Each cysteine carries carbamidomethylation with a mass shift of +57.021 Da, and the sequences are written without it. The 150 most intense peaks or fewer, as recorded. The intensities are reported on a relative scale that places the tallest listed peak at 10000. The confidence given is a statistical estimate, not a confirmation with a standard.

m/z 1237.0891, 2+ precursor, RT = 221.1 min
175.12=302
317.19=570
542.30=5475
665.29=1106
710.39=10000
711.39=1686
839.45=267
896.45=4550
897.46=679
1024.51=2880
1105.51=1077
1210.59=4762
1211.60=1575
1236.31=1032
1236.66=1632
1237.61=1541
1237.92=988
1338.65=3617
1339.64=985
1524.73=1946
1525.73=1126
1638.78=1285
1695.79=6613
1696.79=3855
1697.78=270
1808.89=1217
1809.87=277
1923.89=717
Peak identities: y1 at 175.12, y3 at 317.19, y5 at 542.30, y7 at 710.39, y8 at 839.45, y9 at 896.45, y10 at 1024.51, y11 at 1210.59, y12 at 1338.65, y13 at 1524.73, y14 at 1638.78, y15 at 1695.79, y16 at 1808.89, y17 at 1923.89, b6 at 665.29, y7 M+1 at 711.39, y9 M+1 at 897.46, y11 M+1 at 1211.60, y12 M+1 at 1339.64, y13 M+1 at 1525.73, y15 M+1 at 1696.79
ID: LGMTFDIGNWQWQGEPAPQAAR
Assignment confidence: very high
Mods: none
Monoisotopic mass: 2472.1645 Da
Cleavages seen: 14 of 21
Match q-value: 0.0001
Measured neutral mass: 2472.164 Da
Order not fixed by the main ion series: L1-F5, P16-A17, P18-Q19

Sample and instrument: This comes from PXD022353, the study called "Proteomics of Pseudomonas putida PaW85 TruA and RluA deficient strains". The specimen is from Pseudomonas putida KT2440. Recorded for this sample: strain: PaW85 (KT2440 isogenic); material: whole cells; genotype: truA deletion; medium: M9 glucose + casamino acids; time: mid-log phase. The proteins had been digested by trypsin. The instrument was LTQ Orbitrap XL.